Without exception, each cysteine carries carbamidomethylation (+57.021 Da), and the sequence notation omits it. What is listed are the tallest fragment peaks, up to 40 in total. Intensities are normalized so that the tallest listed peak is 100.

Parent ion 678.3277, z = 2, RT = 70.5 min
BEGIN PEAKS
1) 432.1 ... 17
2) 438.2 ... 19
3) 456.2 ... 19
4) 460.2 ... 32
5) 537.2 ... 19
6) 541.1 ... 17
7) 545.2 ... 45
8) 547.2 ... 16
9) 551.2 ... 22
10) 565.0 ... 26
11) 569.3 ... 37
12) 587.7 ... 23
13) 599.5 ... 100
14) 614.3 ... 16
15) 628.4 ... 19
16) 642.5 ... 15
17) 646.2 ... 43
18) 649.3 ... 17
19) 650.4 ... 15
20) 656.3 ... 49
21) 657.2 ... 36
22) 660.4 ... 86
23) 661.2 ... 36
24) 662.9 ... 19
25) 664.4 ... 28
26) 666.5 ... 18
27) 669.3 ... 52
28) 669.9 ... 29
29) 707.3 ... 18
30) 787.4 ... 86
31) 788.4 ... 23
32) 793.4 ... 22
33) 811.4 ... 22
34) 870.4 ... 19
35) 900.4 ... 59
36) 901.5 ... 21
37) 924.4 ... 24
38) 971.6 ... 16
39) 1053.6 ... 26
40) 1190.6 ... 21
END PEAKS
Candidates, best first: {"TGPEAILELEHM(ox)": "very strong"}
Theoretical neutral mass: 1354.6439 Da | Error: -2.2 ppm | Intensity explained: 58% | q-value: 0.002 | Species: Escherichia coli | Observed mass: 1354.641 Da | Residues whose order the peaks leave open: T1-G2, P3-E4, L7-E8
Fragment ions: y3 (432.1), b5-18 (438.2), b5 (456.2), y4 (545.2), b6-18 or y9(2+) (551.2), b6 (569.3), y10(2+) (599.5), y5-18 (656.3), b7-18 (664.4), precursor-18(2+) (669.3), y6 (787.4), y6 isotope (788.4), b8-18 (793.4), b8 (811.4), y7 (900.4), y7 isotope (901.5), b9 (924.4), y8 (971.6), b10 (1053.6), b11 (1190.6)

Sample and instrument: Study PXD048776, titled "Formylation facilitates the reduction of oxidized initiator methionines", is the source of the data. The analysed material came from Escherichia coli. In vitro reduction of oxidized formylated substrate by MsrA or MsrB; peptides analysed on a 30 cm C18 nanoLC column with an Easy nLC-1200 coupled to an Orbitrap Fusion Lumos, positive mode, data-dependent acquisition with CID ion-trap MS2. Sample details: method: C18 nanoLC, Orbitrap Fusion Lumos, positive mode, DDA CID. Digest: trypsin. Fragmented using CID. Fragment masses are of low resolution, good to about 0.5 m/z.